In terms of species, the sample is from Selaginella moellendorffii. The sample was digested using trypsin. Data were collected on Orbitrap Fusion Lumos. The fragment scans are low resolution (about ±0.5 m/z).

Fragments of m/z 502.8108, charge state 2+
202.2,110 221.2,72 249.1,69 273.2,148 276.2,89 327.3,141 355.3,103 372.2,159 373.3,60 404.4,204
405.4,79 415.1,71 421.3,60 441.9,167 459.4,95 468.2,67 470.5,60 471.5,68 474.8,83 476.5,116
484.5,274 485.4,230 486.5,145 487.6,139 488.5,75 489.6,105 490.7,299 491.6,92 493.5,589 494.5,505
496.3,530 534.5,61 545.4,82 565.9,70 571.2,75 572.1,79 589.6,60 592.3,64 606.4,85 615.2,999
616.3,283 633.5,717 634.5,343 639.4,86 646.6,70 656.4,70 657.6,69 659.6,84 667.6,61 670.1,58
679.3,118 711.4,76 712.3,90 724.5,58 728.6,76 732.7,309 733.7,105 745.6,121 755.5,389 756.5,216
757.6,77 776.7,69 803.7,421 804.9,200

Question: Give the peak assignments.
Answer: 633.5 (y5), 732.7 (y6), 803.7 (y7), 459.4 (y8^2+), 202.2 (b2), 273.2 (b3), 372.2 (b4), 745.6 (b7), 728.6 (b7-NH3), 355.3 (b4-NH3 or y3-H2O), 493.5 (p-H2O^2+), 634.5 (y5 iso1), 733.7 (y6 iso1), 804.9 (y7 iso1)

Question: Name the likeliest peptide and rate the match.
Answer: SNAVFLLLK, near certain

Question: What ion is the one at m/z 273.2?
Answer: m/z 273.2 = b3; the first 3 residues (SNA), charge 1+.